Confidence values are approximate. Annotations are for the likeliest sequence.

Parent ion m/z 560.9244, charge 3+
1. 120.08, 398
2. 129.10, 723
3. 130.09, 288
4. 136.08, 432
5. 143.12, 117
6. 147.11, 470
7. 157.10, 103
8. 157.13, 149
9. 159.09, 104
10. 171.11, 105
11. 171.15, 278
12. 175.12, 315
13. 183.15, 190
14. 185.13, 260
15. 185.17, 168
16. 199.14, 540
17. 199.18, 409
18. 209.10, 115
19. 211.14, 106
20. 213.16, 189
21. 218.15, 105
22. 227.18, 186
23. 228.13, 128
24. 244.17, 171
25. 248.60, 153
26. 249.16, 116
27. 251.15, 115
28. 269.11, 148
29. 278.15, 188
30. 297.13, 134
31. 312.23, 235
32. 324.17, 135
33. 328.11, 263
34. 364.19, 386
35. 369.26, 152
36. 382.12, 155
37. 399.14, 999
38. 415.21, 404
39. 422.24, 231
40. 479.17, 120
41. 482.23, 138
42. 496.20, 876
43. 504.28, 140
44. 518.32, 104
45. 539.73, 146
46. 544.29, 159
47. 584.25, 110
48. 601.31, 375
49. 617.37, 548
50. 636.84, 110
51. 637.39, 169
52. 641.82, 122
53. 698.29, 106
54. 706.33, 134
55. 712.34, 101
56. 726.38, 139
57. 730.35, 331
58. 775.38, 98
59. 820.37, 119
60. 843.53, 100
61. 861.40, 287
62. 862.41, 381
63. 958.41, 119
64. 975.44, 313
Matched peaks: 147.11 [y1 +K], 278.15 [y2 +M], 415.21 [y3 +H], 601.31 [y5 +SV], 730.35 [y6 +E], 861.40 [y7 +M], 975.44 [y8 +N], 641.82 [y11++ +PPI], 328.11 [b2 +[Carbamyl]-M[Oxidation]H], 399.14 [b3 +A], 496.20 [b4 +P], 248.60 [b4++], 297.13 [b5++ +P], 706.33 [b6 +I], 820.37 [b7 +N], 584.25 [b10++ +MES], 129.10 [y1-H2O], 130.09 [y1-NH3], 712.34 [y6-H2O], 958.41 [y8-NH3], 324.17 [internal-SVH], 422.24 [internal-PPIN]
Best match: [Carbamyl]-M[Oxidation]HAPPINMESVHMK, near certain, 99%
Mods: carbamylation on the N-terminus and oxidation on M1
Explained intensity: 45%
Bond coverage: 12 of 13
Taxon: Homo sapiens
Measured neutral mass: 1679.751 Da
Residues the ladder does not order: M1-H2

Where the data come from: Source organism: Homo sapiens. Sample conditions: run type: fraction series; strain: HEK293; material: cells; dose: 250 µg peptide; fraction: 05. Digested with trypsin. The method of fragmentation was HCD.